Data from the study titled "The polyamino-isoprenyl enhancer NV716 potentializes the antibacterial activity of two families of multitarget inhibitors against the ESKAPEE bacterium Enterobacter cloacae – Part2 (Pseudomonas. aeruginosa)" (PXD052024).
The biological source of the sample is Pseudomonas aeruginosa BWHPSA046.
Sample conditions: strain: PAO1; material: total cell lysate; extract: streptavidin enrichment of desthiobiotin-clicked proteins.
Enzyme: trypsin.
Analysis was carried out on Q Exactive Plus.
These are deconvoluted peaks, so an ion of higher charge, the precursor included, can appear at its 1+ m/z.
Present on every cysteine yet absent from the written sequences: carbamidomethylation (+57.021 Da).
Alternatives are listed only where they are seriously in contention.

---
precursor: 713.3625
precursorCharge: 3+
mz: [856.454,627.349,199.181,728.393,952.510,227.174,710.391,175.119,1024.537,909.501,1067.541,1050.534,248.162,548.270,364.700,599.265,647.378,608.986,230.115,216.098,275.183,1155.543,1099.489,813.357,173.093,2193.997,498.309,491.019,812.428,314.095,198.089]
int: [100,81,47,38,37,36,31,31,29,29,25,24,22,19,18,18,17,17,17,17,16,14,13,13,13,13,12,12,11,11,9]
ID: LRDLETQSQDGTFDK[+43.0058]LTK [tentative]
Measured neutral mass: 2137.066 Da
Fragment ions:
ion	m/z
int QS-H2O	198.09
int QS	216.10
int TQ	230.12
y2	248.16
b6(2+)	364.70
b4	498.31
b5	627.35
y5	647.38
b6-H2O	710.39
b6	728.39
b7	856.45
y8	952.51
y9	1067.54